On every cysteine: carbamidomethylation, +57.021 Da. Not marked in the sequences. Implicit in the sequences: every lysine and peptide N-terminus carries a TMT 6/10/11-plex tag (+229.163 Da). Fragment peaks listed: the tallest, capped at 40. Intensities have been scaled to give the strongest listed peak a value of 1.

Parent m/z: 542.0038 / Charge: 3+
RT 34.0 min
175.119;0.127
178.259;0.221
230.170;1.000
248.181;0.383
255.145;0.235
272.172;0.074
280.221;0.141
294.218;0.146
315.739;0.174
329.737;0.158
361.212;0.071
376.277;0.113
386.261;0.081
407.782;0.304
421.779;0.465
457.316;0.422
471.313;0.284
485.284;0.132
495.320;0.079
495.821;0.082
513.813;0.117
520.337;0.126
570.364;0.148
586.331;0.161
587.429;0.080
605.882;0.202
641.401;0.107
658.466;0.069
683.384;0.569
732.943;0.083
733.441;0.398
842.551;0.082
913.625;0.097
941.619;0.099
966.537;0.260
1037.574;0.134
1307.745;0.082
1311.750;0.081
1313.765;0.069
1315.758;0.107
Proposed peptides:
1. KAPSVPTAAAPR: 0.99
Modifications: only the fixed ones
Formula: C67[13C]8H128N18[15N]2O19
Calculated mass: 1622.9874 Da
Error: +1.4 ppm
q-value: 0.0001
Neutral mass: 1622.990 Da
Residues the ladder does not order: P3-S4
Peak assignments: 230.170 is intact tag | 683.384 is y7 | 421.779 is b4^2 | 471.313 is b5^2 | 966.537 is y10 | 255.145 is y2-NH3 | 605.882 is b8^2 | 586.331 is y6 | 329.737 is b2^2 | 570.364 is b7^2 | 294.218 is b1^2 | 1037.574 is y11 | 485.284 is y5 | 175.119 is y1 | 641.401 is b9^2 | 941.619 is b5 | 913.625 is a5 | 842.551 is b4 | 587.429 is b1 | 272.172 is y2 | 658.466 is b2

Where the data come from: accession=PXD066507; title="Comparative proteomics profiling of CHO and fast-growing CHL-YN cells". The analysed material came from Cricetulus griseus. The sample: tmt channels: CHO-K1-IgG cells, CHL-YN-IgG cells, lung tissue (triplicates); fraction: 24. The protease used was trypsin. Instrument: Orbitrap Fusion Lumos; fragmentation: HCD.